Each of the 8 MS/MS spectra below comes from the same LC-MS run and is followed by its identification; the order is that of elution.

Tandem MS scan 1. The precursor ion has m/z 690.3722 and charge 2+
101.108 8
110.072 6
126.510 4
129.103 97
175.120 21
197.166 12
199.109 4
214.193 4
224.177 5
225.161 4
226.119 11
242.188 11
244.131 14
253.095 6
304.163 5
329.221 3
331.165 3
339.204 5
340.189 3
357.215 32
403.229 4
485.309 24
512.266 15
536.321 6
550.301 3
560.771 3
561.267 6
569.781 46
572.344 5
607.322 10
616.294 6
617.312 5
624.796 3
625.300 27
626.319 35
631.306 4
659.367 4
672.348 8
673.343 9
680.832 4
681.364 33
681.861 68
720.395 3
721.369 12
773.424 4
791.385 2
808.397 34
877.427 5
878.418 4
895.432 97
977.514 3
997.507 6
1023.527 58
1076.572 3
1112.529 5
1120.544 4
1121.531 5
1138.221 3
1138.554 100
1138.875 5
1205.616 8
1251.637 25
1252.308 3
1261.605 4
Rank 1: KIDKSSNGFVER - secure
Protein: Calcium-binding protein (C3Y92_19120, A0A4P6HQY9)
Position in protein: 72-83
Measured neutral mass: 1378.730 Da
Order not fixed by the main ion series: none
Fragment matches: a1 = 101.108, y1 = 175.120, a2 = 214.193, b2-H2O = 224.177, b2-NH3 = 225.161, b2 = 242.188, DK internal = 244.131, y2 = 304.163, a3 = 329.221, DKS internal = 331.165, b3-H2O = 339.204, b3-NH3 = 340.189, b3 = 357.215, y3 = 403.229, b4 = 485.309, y9^2 = 512.266, y4 = 550.301, y10-H2O^2 = 560.771, y10-NH3^2 = 561.267, y10^2 = 569.781, b5 = 572.344, y5 = 607.322, y11-H2O^2 = 617.312, y11^2 = 626.319, b6 = 659.367, prec-H2O^2 = 681.364, prec-NH3^2 = 681.861, y6 = 721.369, b7 = 773.424, y7 = 808.397, y8-H2O = 877.427, y8 = 895.432, b9 = 977.514, y9 = 1023.527, b10 = 1076.572, y10-H2O = 1120.544, y10-NH3 = 1121.531, y10 = 1138.554, b11 = 1205.616, y11 = 1251.637

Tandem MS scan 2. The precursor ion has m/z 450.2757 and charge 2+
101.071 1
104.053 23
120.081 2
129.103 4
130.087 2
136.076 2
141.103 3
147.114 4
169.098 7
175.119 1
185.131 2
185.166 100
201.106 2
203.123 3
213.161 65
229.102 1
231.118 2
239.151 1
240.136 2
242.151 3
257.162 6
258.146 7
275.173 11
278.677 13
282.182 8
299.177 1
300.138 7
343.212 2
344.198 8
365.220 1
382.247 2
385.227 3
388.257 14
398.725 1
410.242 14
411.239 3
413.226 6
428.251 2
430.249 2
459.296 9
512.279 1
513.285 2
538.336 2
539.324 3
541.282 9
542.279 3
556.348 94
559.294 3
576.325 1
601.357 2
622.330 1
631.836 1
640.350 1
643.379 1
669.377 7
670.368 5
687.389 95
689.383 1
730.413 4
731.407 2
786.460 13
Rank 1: LVMPALQK - secure
Protein: Electron transfer flavoprotein subunit beta (C3Y92_01765, A0A4P6HH11)
Position in protein: 213-220
Measured neutral mass: 898.537 Da
Order not fixed by the main ion series: none
Fragment matches: immonium Q = 101.071, immonium M = 104.053, y1-H2O = 129.103, y1-NH3 = 130.087, PA-CO internal = 141.103, y1 = 147.114, PA internal = 169.098, AL internal = 185.131, a2 = 185.166, MP-CO internal = 201.106, VM-CO internal = 203.123, b2 = 213.161, MP internal = 229.102, VM internal = 231.118, LQ internal = 242.151, y2-H2O = 257.162, y2-NH3 = 258.146, y2 = 275.173, y5^2 = 278.677, PAL internal = 282.182, MPA internal = 300.138, b3 = 344.198, y3 = 388.257, PALQ internal = 410.242, MPAL internal = 413.226, y4 = 459.296, y5-NH3 = 539.324, y5 = 556.348, y6-NH3 = 670.368, y6 = 687.389, y7 = 786.460

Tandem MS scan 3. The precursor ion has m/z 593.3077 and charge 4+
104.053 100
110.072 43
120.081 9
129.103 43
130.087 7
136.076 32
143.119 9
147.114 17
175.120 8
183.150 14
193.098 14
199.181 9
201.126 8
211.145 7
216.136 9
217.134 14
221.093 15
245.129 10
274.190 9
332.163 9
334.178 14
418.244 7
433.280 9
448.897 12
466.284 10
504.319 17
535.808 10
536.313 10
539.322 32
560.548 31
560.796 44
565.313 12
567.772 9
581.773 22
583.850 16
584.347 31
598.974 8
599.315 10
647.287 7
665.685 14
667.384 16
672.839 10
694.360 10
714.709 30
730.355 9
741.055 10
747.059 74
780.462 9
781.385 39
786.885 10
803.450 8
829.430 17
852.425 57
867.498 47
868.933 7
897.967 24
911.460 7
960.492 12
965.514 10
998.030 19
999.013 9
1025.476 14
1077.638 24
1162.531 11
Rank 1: MPFSIHDNVDHPISLYAASKK - secure
Protein: Capsular biosynthesis protein CpsI (C3Y92_20000, A0A4V0YRF9)
Position in protein: 137-157
Measured neutral mass: 2369.202 Da
Order not fixed by the main ion series: S4-I5, D7-H11, P12-I13, A18-K20
Fragment matches: immonium M = 104.053, immonium H = 110.072, immonium F = 120.081, y1-H2O = 129.103, y1-NH3 = 130.087, immonium Y = 136.076, y1 = 147.114, PI-CO internal = 183.150, SI internal = 201.126, PI internal = 211.145, SK internal = 216.136, PF-CO internal = 217.134, PF internal = 245.129, PFS internal = 332.163, y4 = 433.280, y5 = 504.319, y10^2 = 539.322, y20^4 = 560.548, y20^4 M+1 = 560.796, y16^3 = 598.974, b11^2 = 647.287, y18^3 = 665.685, y6 = 667.384, y19^3 = 714.709, y20^3 = 747.059, y7 = 780.462, y15^2 = 829.430, b15^2 = 852.425, y8 = 867.498, y16^2 = 897.967, y18^2 = 998.030, y10 = 1077.638

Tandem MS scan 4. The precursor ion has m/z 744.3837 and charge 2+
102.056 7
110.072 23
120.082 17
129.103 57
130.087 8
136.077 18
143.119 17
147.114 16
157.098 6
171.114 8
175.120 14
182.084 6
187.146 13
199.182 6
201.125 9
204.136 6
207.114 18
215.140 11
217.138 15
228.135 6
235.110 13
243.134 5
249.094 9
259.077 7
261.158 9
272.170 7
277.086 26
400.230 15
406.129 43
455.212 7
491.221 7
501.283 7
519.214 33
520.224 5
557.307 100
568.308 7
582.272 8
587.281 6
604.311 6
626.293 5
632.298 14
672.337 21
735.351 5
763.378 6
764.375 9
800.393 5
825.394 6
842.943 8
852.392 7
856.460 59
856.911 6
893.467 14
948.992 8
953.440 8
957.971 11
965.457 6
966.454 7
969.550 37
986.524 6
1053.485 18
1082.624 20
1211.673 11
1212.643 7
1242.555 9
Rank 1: M(ox)EELLIADPEVGR - probable
Protein: Serine hydroxymethyltransferase (glyA, A0A4P6HII6)
Position in protein: 1-13
Measured neutral mass: 1486.753 Da
Order not fixed by the main ion series: M1-E2, I6-A7, P9-G12
Fragment matches: immonium E = 102.056, VG-CO internal = 129.103, VG internal = 157.098, y1 = 175.120, EL-CO internal = 215.140, EL internal = 243.134, a2 = 249.094, b2-H2O = 259.077, b2 = 277.086, b3 = 406.129, b4-CH4SO = 455.212, a4 = 491.221, b4 = 519.214, y5 = 557.307, b5 = 632.298, y6 = 672.337, y8 = 856.460, y9 = 969.550, y10 = 1082.624, y11 = 1211.673

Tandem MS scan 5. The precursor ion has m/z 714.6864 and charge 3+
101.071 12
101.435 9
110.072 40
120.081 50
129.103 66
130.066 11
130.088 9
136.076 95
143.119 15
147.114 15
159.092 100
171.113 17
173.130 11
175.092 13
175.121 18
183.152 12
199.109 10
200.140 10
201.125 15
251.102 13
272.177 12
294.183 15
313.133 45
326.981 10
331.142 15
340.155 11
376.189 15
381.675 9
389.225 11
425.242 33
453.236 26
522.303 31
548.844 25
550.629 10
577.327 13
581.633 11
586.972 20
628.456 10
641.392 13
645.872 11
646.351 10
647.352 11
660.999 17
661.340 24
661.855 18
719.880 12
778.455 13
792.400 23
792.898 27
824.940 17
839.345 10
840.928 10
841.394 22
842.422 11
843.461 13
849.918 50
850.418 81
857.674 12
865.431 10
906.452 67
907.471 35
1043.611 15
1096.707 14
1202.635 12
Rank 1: GSWLDFDYDHKDILYVR - probable
Protein: DNA-directed RNA polymerase subunit beta (rpoB, A0A4P6HLU9)
Position in protein: 180-196
Measured neutral mass: 2141.037 Da
Order not fixed by the main ion series: G1-W3, F6-D7, Y8-D9, H10-K11, D12-V16
Fragment matches: immonium H = 110.072, immonium F = 120.081, immonium Y = 136.076, immonium W = 159.092, y1 = 175.121, b3-H2O = 313.133, b3 = 331.142, LDF internal = 376.189, y8^2 = 522.303, y10^2 = 661.340, y6 = 778.455, y12^2 = 792.400, y12^2 M+1 = 792.898, y13-NH3^2 = 841.394, y13^2 = 849.918, y13^2 M+1 = 850.418, y14^2 = 906.452, y8 = 1043.611

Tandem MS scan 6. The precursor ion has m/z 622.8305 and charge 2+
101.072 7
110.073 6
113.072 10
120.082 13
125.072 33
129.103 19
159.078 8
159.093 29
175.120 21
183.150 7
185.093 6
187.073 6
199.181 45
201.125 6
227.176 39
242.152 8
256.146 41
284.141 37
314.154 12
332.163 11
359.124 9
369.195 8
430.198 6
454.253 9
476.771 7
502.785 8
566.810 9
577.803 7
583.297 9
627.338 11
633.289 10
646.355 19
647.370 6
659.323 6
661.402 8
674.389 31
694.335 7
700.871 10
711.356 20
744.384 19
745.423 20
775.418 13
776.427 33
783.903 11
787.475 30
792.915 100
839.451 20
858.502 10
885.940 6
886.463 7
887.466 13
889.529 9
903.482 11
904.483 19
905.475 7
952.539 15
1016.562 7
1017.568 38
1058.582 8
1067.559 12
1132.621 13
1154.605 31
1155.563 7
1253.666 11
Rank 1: DADGVIGLLTDR - probable
Protein: D-glycerate dehydrogenase (C3Y92_17190, A0A4P6HNP9)
Position in protein: 48-59
Measured neutral mass: 1243.646 Da
Order not fixed by the main ion series: D1-A2, D3-G4, G7-D11
Fragment matches: a2 = 159.078, y1 = 175.120, b2 = 187.073, b4 = 359.124, y6 = 674.389, y7 = 787.475, y10 = 1058.582

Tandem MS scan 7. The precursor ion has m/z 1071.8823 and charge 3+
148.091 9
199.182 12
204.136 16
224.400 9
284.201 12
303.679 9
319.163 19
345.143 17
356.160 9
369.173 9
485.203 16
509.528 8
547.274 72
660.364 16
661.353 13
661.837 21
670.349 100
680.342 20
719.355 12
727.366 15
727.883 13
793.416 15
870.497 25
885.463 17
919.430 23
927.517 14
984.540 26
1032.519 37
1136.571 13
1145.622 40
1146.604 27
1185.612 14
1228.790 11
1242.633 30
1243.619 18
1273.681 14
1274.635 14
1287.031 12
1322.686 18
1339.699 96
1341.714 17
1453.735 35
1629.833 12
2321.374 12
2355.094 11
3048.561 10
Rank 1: IIGAGPFDNFIQTDASINPGNSGGPLIDLDGK - probable
Protein: Probable periplasmic serine endoprotease DegP-like (C3Y92_07075, A0A4P6HKI1)
Position in protein: 199-230
Measured neutral mass: 3212.625 Da
Order not fixed by the main ion series: I1-G3, A4-N9, I11-Q12, T13-I17, N21-S22, P25-L26, D28-L29, G31-K32
Fragment matches: a2 = 199.182, y2 = 204.136, b3 = 284.201, y3 = 319.163, QTD internal = 345.143, PGNS internal = 356.160, y5 = 547.274, y6 = 660.364, y14-H2O^2 = 661.353, y14-NH3^2 = 661.837, y14^2 = 670.349, y15^2 = 727.366, y8 = 870.497, b9 = 885.463, y9 = 927.517, y10 = 984.540, b10 = 1032.519, y12 = 1185.612, y13 = 1242.633, b12 = 1273.681, y14 = 1339.699, y15 = 1453.735

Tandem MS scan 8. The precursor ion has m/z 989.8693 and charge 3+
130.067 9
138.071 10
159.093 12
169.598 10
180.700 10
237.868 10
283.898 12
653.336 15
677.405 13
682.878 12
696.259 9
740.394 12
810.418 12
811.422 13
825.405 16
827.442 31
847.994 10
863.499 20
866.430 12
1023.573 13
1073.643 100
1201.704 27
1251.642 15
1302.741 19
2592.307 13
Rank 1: QGVADRVTPVNNLDWTQPISVIEFLR - probable
Protein: Tyrosine--tRNA ligase (tyrS, A0A4P6HU74)
Position in protein: 112-137
Measured neutral mass: 2966.586 Da
Order not fixed by the main ion series: Q1-T8, P9-V10, P18-I19, S20-V21, I22-R26
Fragment matches: immonium W = 159.093, y5 = 677.405, b13^2 = 682.878, b14^2 = 740.394, b8-NH3 = 810.418, b8 = 827.442, y7 = 863.499, b10 = 1023.573, y9 = 1073.643, y10 = 1201.704, b12 = 1251.642, y11 = 1302.741

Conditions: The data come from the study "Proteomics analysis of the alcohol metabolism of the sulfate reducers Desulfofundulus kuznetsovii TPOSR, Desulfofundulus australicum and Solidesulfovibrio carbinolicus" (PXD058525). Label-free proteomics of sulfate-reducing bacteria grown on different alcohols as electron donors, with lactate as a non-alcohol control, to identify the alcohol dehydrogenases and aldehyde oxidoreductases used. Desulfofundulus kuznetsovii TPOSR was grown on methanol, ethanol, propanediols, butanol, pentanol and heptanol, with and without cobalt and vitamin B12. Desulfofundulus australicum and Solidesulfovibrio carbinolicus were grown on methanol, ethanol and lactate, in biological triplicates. The sample: material: cells; genotype: wild type; treatment: electron donor: methanol; dose: 20 mM; medium: sulfate basal medium with cobalt and vitamin B12; time: mid-exponential phase. Digestion: trypsin. MS2 spectra: HCD, acquired on Orbitrap Exploris 480.